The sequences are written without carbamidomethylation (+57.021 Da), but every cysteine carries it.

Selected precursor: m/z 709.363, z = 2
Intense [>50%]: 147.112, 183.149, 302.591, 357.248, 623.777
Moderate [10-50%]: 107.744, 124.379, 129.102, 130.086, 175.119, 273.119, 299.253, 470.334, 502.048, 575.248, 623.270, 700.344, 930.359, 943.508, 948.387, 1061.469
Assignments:
- y1+, 147.11
- y3+, 357.25
- y4+, 470.33
- y8+, 943.51
- b3+, 273.12
- b9+, 948.39
- b10+, 1061.47
- y1-H2O+, 129.10
- y1-NH3+, 130.09
Peptide candidates:
1. TGNTTDDKDIPIK [0.90]
Modified residues: none; Chemical formula: C59H100N16O24; Calculated monoisotopic mass: 1416.7096 Da; Share of listed intensity explained: 45%; Bonds covered: 5 of 12; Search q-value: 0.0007; Protein: Pyruvate kinase (ASPBRDRAFT_29814, A0A1L9UMT3); Residues: 106-118; Observed mass: 1416.711 Da

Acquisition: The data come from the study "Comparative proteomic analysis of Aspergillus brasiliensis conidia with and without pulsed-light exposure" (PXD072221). Biological source: Aspergillus brasiliensis CBS 101740. Sample details: strain: CBS 101740; material: conidia; treatment: untreated control; dose: 0 J/cm2. For digestion, trypsin was used. Instrument of acquisition: Q Exactive HF.